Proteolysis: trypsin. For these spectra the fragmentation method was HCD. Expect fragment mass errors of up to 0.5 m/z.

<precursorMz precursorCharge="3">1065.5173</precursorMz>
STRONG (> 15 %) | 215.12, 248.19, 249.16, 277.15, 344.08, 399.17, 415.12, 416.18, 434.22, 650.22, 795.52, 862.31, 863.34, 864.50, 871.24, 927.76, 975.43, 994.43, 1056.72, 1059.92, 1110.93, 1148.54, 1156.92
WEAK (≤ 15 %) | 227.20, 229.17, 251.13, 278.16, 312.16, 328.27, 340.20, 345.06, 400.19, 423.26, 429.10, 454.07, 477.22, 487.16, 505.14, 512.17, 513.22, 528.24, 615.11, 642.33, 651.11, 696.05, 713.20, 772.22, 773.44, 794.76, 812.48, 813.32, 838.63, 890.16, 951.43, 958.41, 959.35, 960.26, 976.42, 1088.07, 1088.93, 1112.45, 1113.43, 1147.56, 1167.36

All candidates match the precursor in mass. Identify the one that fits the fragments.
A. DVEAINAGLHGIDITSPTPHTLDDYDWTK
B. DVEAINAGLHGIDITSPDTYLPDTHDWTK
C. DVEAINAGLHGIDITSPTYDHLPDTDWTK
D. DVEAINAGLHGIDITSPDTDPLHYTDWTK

Candidate C, DVEAINAGLHGIDITSPTYDHLPDTDWTK. A count of matched b and y ions gives 15 for A, 16 for B, 20 for C and 16 for D.

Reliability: firm
Assignments:
215.12 → b2
248.19 → y2
344.08 → b3
415.12 → b4
434.22 → y3
528.24 → b5
642.33 → b6
650.22 → y5
651.11 → y5 iso1
713.20 → b7
838.63 → y14 2+
862.31 → y7
863.34 → y7 iso1
958.41 → y8-NH3
975.43 → y8
1088.07 → y19 2+
1112.45 → y9
1113.43 → y9 iso1
1156.92 → y20 2+
1167.36 → b22 2+